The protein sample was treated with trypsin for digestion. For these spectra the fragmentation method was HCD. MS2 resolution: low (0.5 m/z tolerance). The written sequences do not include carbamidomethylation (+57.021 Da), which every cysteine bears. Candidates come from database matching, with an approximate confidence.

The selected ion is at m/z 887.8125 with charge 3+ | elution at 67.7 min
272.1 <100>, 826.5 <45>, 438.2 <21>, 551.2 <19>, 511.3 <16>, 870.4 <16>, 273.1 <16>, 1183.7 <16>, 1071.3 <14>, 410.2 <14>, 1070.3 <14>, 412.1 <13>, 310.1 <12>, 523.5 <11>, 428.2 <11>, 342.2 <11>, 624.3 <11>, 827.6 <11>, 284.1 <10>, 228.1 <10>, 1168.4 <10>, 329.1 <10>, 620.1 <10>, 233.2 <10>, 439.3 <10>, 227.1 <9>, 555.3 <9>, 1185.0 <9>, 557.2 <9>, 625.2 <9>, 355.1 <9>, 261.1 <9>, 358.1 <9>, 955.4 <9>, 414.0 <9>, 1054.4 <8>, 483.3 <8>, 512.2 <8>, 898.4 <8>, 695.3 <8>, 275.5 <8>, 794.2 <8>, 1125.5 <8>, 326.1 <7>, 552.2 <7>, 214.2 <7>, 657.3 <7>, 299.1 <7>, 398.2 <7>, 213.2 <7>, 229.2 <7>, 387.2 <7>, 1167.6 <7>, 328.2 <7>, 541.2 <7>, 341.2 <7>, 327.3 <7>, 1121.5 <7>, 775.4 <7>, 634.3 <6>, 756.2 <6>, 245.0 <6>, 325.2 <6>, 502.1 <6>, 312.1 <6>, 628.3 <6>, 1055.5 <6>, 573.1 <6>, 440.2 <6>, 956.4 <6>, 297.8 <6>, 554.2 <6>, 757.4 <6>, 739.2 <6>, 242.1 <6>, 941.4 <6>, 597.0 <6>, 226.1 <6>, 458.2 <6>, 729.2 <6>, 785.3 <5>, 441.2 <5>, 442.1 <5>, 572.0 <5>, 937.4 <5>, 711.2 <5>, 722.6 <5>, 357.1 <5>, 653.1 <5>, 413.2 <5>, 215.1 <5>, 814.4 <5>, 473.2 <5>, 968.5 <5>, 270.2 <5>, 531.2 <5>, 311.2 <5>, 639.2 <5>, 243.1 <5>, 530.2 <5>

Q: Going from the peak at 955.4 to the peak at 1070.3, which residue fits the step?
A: Gap of 114.9 observed, consistent with residue mass 115.0 for aspartate (D).

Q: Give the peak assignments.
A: 272.1 y(2), 387.2 y(3), 557.2 y(5), 628.3 y(6), 729.2 y(7), 955.4 y(9), 1070.3 y(10), 1183.7 y(11), 284.1 b(3), 355.1 b(4), 412.1 b(5), 511.3 b(6), 624.3 b(7), 695.3 b(8), 941.4 b(10), 1167.6 b(12), 937.4 y(9)-H2O, 414.0 y(8)²⁺ or b(9)²⁺, 483.3 y(4)-NH3 or a(6), 826.5 y(8) or b(9), 956.4 y(9)+i

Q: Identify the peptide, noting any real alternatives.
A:
#1 VAIAGVLAMDPEVLVLDEPTAGLDPR, probability 0.99

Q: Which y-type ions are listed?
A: y2, y3, y5, y6, y7, y9, y10 and y11.

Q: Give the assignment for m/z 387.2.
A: The ion y(3) gives the peak at m/z 387.2; it corresponds to the last 3 residues (DPR), charge 1+.

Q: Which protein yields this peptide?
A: Energy-coupling factor transporter ATP-binding protein EcfA2 (ecfAB, P70970), residues 141 to 166.